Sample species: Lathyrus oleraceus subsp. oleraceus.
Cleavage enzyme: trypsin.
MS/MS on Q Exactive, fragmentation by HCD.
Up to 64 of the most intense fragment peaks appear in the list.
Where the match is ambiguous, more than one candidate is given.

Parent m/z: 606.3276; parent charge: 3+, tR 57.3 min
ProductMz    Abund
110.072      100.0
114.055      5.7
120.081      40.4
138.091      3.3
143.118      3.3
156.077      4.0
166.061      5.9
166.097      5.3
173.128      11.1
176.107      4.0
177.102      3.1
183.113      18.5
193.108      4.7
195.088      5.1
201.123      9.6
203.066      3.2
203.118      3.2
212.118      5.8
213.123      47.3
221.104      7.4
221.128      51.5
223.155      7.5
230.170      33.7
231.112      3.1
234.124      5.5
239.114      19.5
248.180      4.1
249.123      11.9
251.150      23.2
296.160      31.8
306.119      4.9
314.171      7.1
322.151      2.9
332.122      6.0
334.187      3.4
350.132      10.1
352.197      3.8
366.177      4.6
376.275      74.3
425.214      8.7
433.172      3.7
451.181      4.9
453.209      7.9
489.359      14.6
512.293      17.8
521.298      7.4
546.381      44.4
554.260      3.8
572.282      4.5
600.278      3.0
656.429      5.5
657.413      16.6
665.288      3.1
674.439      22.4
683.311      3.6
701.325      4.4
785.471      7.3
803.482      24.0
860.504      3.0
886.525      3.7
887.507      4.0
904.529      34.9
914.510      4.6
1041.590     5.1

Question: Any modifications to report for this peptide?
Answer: Yes. To report: acetylation on the N-terminus and a TMT 6/10/11-plex tag on K14.

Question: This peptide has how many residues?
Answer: Residue count: 14.

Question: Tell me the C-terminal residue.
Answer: Lysine (K)

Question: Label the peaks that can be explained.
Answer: 376.275 = y1 +K(tmt), 489.359 = y2 +I, 546.381 = y3 +G, 674.439 = y4 +Q, 803.482 = y5 +E, 904.529 = y6 +T, 1041.590 = y7 +H, 521.298 = y7 2+, 114.055 = b1 +(ac)-A, 213.123 = b2 +V, 314.171 = b3 +T, 656.429 = y4-H2O, 657.413 = y4-NH3, 785.471 = y5-H2O, 886.525 = y6-H2O, 887.507 = y6-NH3, 512.293 = y7-H2O 2+, 296.160 = b3-H2O, 173.128 = internal VT-CO, 183.113 = internal VT-H2O, 201.123 = internal VT, 203.066 = internal SD, 221.104 = internal HT-H2O, 221.128 = internal TF-CO, 223.155 = internal LH-CO, 231.112 = internal TF-H2O, 239.114 = internal HT, 249.123 = internal TF, 251.150 = internal LH, 332.122 = internal FSD-H2O, 334.187 = internal LHT-H2O, 350.132 = internal FSD, 352.197 = internal LHT, 366.177 = internal DLH, 451.181 = internal TFSD, 453.209 = internal SDLH, 110.072 = imm H, 120.081 = imm F, 230.170 = cleaved tag

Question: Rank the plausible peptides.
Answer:
1) (ac)-AVTFSDLHTEQGIK(tmt)	very high

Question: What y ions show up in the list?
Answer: y1, y2, y3, y4, y5, y6 and y7.

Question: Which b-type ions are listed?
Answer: b1, b2 and b3.

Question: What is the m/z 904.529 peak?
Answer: m/z 904.529 is assigned as y6, that is, the last 6 residues (TEQGIK), charge 1+.